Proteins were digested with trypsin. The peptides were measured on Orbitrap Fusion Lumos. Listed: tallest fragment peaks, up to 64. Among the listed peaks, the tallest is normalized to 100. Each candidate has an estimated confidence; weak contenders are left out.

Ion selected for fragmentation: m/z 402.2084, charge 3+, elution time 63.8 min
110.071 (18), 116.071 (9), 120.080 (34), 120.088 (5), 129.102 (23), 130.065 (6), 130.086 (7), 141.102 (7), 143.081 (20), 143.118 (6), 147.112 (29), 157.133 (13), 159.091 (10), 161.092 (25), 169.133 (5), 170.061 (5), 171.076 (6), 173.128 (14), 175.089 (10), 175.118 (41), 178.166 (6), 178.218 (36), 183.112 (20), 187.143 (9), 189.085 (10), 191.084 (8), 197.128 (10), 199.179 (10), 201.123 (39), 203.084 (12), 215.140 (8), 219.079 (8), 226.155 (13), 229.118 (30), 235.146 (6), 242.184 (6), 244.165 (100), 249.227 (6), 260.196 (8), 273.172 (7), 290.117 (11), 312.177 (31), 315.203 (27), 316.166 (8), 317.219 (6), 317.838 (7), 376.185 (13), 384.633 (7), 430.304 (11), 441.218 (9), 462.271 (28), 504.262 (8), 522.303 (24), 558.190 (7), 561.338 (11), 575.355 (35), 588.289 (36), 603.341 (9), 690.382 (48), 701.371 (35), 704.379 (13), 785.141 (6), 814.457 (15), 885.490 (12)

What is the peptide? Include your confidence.
1) TSMALLFEHR [near certain]

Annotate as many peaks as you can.
175.118 [y1+] | 588.289 [y4+] | 701.371 [y5+] | 120.080 [F immonium] | 312.177 [y2+] | 161.092 [a2+] | 110.071 [H immonium] | 814.457 [y6+] | 885.490 [y7+] | 290.117 [internal SMA] | 189.085 [b2+] | 441.218 [y3+] | 316.166 [internal MAL] | 171.076 [b2-H2O+]